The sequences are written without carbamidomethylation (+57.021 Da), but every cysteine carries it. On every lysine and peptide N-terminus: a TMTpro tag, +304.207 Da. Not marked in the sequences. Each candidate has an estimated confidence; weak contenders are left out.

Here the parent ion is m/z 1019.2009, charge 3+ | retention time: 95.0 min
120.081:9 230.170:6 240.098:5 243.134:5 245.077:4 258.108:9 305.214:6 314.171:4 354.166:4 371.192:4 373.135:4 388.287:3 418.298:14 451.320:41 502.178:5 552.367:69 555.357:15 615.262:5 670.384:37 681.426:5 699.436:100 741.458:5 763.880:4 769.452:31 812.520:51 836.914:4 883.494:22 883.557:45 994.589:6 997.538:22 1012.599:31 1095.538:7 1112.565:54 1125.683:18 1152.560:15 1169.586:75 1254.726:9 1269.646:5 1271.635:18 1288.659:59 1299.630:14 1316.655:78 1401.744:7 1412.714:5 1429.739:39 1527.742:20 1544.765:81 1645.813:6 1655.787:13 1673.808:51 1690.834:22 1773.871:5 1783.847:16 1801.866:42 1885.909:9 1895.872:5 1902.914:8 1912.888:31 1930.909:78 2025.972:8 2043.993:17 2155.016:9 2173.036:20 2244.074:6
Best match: LHDVNNDGFLDEQELEALFTK
Certainty: 99%
PTMs: only the fixed ones
Error: +0.4 ppm
Matched intensity: 94%
Backbone bonds with an ion: 20 of 20
From protein: Nucleobindin-2 (Nucb2, Q9JI85)
Peaks accounted for: 120.081: F immonium, 240.098: int(EQ-H2O), 243.134: int(EL), 245.077: int(DE), 258.108: int(EQ), 305.214: intact tag, 314.171: int(LEA), 371.192: int(QEL), 373.135: int(DEQ), 418.298: b1, 451.320: y1, 502.178: int(DEQE), 552.367: y2, 555.357: b2, 670.384: b3, 681.426: y3-H2O, 699.436: y3, 741.458: a4, 763.880: b11-H2O^2, 769.452: b4, 812.520: y4, 883.494: b5, 883.557: y5, 994.589: y6-H2O, 997.538: b6, 1012.599: y6, 1095.538: b7-NH3, 1112.565: b7, 1125.683: y7, 1152.560: b8-NH3, 1169.586: b8, 1254.726: y8, 1288.659: a9, 1299.630: b9-NH3, 1316.655: b9, 1401.744: a10, 1412.714: b10-NH3, 1429.739: b10, 1527.742: b11-NH3, 1544.765: b11, 1645.813: a12, 1655.787: b12-H2O, 1673.808: b12, 1773.871: a13, 1783.847: b13-H2O, 1801.866: b13, 1902.914: a14, 1912.888: b14-H2O, 1930.909: b14, 2025.972: b15-H2O, 2043.993: b15, 2155.016: b16-H2O, 2173.036: b16, 2244.074: b17

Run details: The sample material stems from Rattus norvegicus. Recorded for this sample: material: hippocampus; time: young adult (8 weeks old at start); tmt mix: ethanol gavage and water gavage rats; fraction: 21. Digestion enzyme: trypsin. Source instrument: Q Exactive HF.